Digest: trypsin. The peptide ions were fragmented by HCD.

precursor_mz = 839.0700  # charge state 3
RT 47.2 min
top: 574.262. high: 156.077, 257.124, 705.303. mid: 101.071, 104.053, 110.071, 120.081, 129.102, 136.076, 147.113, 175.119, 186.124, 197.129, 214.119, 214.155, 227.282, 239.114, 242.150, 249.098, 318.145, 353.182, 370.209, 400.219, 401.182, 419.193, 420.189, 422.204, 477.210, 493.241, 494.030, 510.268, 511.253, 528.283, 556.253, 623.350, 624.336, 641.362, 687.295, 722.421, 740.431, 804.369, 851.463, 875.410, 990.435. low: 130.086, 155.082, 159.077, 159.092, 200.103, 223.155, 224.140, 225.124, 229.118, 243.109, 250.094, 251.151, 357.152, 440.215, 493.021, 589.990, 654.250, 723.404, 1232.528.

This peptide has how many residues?
Its length is 23 residues.

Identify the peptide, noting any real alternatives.
QLQSALVETAQNNQDAVMPGYTH (confident)

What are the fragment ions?
156.077: y1
257.124: y2
420.189: y3
477.210: y4
574.262: y5
705.303: y6
804.369: y7
875.410: y8
990.435: y9
1232.528: y11
242.150: b2
370.209: b3
528.283: b5
641.362: b6
740.431: b7
239.114: y2-H2O
556.253: y5-H2O
687.295: y6-H2O
224.140: b2-H2O
225.124: b2-NH3
353.182: b3-NH3
440.215: b4-NH3
510.268: b5-H2O
511.253: b5-NH3
623.350: b6-H2O
624.336: b6-NH3
722.421: b7-H2O
723.404: b7-NH3
851.463: b8-H2O
101.071: a1
214.155: a2
155.082: internal PG
159.077: internal SA
200.103: internal AQ
229.118: internal VE
243.109: internal QN
318.145: internal PGY
357.152: internal QNN
400.219: internal LQSA
419.193: internal PGYT
104.053: M immonium
110.071: H immonium
136.076: Y immonium

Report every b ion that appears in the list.
b2, b3, b5, b6 and b7.

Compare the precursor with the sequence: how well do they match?
Taking 839.0676 as the calculated m/z, the error equals +2.9 ppm.

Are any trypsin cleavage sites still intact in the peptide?
None present.

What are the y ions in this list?
y1, y2, y3, y4, y5, y6, y7, y8, y9 and y11.